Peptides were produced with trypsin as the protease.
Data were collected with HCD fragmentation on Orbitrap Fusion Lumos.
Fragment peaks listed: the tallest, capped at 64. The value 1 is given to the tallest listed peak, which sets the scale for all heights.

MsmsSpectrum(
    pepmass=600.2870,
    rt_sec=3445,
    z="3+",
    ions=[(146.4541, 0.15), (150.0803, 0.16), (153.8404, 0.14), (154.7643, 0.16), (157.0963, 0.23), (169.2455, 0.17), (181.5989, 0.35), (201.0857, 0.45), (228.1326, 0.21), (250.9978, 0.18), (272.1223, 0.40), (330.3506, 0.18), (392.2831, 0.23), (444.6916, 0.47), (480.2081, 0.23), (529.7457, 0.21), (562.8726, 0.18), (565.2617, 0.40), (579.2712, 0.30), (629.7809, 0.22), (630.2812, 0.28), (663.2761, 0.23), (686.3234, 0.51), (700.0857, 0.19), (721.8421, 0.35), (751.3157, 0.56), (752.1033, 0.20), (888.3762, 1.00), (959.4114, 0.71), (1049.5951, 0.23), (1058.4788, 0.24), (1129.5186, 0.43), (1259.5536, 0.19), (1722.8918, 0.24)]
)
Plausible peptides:
- GVAEAIEAVAHGDESTSR - 99%
Calculated monoisotopic mass: 1797.8493 Da | Precursor mass error: -5.6 ppm | Bonds covered: 11 of 17 | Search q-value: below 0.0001 | Residues the ladder does not order: G1-V2, G12-D13, E14-R18
Fragment matches:
579.2712 y(5)
751.3157 y(7)
888.3762 y(8)
444.6916 y(8)++
959.4114 y(9)
480.2081 y(9)++
1058.4788 y(10)
529.7457 y(10)++
1129.5186 y(11)
565.2617 y(11)++
629.7809 y(12)++
686.3234 y(13)++
721.8421 y(14)++
157.0963 b(2)
228.1326 b(3)
201.0857 int(AE)
272.1223 int(AEA)
630.2812 y(12)++ isotope